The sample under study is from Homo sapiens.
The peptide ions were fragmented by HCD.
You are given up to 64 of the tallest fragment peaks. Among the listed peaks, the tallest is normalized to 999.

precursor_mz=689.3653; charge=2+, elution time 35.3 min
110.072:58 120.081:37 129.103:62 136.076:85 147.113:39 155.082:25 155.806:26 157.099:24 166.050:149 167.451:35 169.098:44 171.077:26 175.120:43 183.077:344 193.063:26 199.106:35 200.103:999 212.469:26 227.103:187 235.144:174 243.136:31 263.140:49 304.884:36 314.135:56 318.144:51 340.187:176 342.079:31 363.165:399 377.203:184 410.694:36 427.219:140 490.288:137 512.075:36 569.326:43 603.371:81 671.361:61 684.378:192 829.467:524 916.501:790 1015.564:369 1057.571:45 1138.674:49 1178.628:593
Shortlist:
1. AQYVSPELLTEK (high, 99%)
PTMs: none
Theoretical neutral mass: 1376.7187 Da
Backbone bonds with an ion: 8 of 11
Neutral mass: 1376.716 Da
What each peak is:
129.103 → y1-H2O
136.076 → immonium Y
147.113 → y1
183.077 → b2-NH3
199.106 → internal PE-CO
200.103 → b2
227.103 → internal PE
235.144 → internal YV-CO
243.136 → internal EL
263.140 → internal YV
314.135 → internal SPE
340.187 → internal PEL
363.165 → b3
377.203 → y3
427.219 → internal SPEL
490.288 → y4
603.371 → y5
829.467 → y7
916.501 → y8
1015.564 → y9
1178.628 → y10